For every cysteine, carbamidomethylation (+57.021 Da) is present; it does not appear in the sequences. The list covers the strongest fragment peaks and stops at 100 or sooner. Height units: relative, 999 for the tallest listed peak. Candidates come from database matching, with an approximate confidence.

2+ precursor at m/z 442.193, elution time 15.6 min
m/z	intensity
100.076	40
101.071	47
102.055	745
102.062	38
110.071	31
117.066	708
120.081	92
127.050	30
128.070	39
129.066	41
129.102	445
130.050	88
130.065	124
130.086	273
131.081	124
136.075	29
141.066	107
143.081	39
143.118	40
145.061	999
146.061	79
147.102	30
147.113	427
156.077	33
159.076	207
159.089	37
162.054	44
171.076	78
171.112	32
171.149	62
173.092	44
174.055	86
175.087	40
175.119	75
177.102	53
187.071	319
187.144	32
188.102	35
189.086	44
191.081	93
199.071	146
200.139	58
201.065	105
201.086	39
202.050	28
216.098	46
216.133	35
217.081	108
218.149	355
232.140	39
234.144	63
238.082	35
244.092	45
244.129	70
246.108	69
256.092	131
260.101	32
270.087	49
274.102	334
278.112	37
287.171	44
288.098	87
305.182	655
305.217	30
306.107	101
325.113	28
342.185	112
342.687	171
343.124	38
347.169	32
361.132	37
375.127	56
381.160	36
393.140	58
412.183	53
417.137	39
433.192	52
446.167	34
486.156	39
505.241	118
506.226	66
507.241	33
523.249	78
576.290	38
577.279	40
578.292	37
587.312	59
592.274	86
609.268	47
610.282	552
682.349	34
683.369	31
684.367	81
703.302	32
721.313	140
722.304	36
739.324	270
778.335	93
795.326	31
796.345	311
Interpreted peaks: {"102.055": "immonium E", "117.066": "a2", "127.050": "b2-H2O", "129.102": "y1-H2O", "130.086": "y1-NH3", "131.081": "internal SA-CO", "141.066": "internal SA-H2O", "145.061": "b2", "147.113": "y1", "159.076": "internal SA", "159.089": "immonium W", "187.071": "internal GE", "189.086": "internal ES-CO", "199.071": "internal ES-H2O", "200.139": "y2-H2O", "217.081": "internal ES", "218.149": "y2", "246.108": "a3", "256.092": "b3-H2O", "274.102": "b3", "278.112": "internal SW(diox)-CO", "287.171": "y3-H2O", "288.098": "internal SW(diox)-H2O", "305.182": "y3", "306.107": "internal SW(diox)", "343.124": "b4-H2O", "361.132": "b4", "375.127": "internal SW(diox)S-H2O", "393.140": "internal SW(diox)S", "505.241": "y4-H2O", "506.226": "y4-NH3", "523.249": "y4", "592.274": "y5-H2O", "610.282": "y5", "721.313": "y6-H2O", "722.304": "y6-NH3", "739.324": "y6", "778.335": "y7-H2O", "796.345": "y7"}
Sequence: SGESW(diox)SAK
Reliability: probable, 90%
PTMs: dioxidation on W5
Molecular formula: C36H54N10O16
Theoretical neutral mass: 882.3719 Da
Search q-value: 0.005
Measured neutral mass: 882.371 Da

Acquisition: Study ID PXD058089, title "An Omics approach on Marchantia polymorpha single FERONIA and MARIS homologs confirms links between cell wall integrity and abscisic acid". The sample was sourced from Marchantia polymorpha. Recorded for this sample: run type: fraction series; material: thallus with rhizoids; pooled conditions: Tak-1, Tak-2, Mpfer-1, Mpmri-1; extract: strong cation exchange fractionation; fraction: SCX fraction 5. Cleaved with trypsin. The fragmentation method was HCD, and the measurements were made on Q Exactive Plus.